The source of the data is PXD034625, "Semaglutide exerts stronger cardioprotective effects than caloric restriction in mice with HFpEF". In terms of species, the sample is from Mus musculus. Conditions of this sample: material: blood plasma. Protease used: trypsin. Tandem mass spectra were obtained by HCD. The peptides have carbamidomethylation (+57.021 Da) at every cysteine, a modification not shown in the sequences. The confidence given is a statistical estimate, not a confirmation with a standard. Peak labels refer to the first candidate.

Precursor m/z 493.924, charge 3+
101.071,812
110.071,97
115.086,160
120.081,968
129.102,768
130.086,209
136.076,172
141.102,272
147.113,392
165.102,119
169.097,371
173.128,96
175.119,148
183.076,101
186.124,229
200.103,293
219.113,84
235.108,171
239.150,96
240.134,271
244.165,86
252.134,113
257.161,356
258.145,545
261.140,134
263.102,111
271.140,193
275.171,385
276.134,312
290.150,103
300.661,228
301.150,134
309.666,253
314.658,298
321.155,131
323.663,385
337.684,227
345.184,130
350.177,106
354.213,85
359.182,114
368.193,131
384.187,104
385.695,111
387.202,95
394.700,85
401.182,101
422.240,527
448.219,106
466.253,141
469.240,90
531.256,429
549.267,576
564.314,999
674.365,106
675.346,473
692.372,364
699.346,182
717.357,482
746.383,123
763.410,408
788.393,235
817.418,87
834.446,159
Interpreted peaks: y1 147.11; y2 275.17; y3 422.24; y5 564.31; y6 692.37; y7 763.41; y8 834.45; y9^2+ 466.25; b2 186.12; b3 301.15; b4 448.22; b5 549.27; b6^2+ 323.66; b7 717.36; b7^2+ 359.18; b8 788.39; b8^2+ 394.70; y1-H2O 129.10; y1-NH3 130.09; y2-H2O 257.16; y2-NH3 258.15; y6-NH3 675.35; y7-NH3 746.38; y8-NH3 817.42; b2-NH3 169.10; b5-H2O 531.26; b6-H2O^2+ 314.66; b7-H2O 699.35; b7-H2O^2+ 350.18; b8-H2O^2+ 385.70; internal AQ 200.10; internal AF 219.11; internal DF-CO 235.11; internal PAA 240.13; internal DF 263.10; internal AAQ 271.14; internal FQ 276.13; internal AAF 290.15; internal PAAQ 368.19; immonium Q 101.07; immonium F 120.08
Peptide matches:
1) GKDFTPAAQAAFQK (0.99)
Modified residues: none; Elemental formula: C67H102N18O20; Calculated mass: 1478.7518 Da; Share of listed intensity explained: 81%; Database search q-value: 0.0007; Observed mass: 1478.750 Da; Order not shown by the fragments: G1-K2